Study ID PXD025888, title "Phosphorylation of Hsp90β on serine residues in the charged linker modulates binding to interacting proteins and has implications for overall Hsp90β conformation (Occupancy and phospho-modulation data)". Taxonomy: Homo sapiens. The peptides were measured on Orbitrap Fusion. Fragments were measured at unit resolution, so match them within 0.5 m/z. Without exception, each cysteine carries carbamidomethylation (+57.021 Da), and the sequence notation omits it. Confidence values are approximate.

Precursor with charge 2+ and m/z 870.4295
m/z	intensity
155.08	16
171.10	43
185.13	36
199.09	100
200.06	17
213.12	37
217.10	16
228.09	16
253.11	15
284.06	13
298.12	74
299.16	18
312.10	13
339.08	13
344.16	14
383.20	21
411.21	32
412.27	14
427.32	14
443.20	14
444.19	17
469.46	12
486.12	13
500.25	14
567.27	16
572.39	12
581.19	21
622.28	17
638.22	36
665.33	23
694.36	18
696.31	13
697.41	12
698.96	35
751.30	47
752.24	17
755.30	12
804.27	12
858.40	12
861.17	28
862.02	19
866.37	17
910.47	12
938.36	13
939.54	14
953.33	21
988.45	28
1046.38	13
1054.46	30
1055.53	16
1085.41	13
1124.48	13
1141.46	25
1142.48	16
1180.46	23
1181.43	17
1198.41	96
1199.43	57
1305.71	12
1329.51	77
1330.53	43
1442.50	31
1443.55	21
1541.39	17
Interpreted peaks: y1 +K[Label:13C(6)15N(2)] = 155.08, y2 +E = 284.06, y3 +C = 444.19, y4 +H = 581.19, y5 +G = 638.22, y6 +L = 751.30, y7 +D = 866.37, y8 +S = 953.33, y9 +T = 1054.46, y10 +S = 1141.46, y11 +G = 1198.41, y12 +M = 1329.51, y12(2+) = 665.33, y13 +L = 1442.50, b2 +VV = 199.09, b3 +V = 298.12, b4 +L = 411.21, y11-18 = 1180.46, a2 = 171.10, a4 = 383.20, prec-18(2+) = 861.17, y6 iso1 = 752.24, y9 iso1 = 1055.53, y10 iso1 = 1142.48, y11 iso1 = 1199.43, y12 iso1 = 1330.53, y13 iso1 = 1443.55
Match: VVVLMGSTSDLGHCEK[Label:13C(6)15N(2)] (near certain, 99%)
Modifications: a heavy SILAC label on K16
Elemental formula: C66[13C]6H122N18[15N]2O25S2
Theoretical neutral mass: 1738.8473 Da
Precursor error: -1.7 ppm
Intensity explained: 61%
Bonds covered: 14 of 15
Source protein: Bifunctional phosphoribosylaminoimidazole carboxylase/phosphoribosylaminoimidazole succinocarboxamide synthetase (PAICS, P22234)
Location: 268-283
Taxon: Homo sapiens
Precursor neutral mass: 1738.844 Da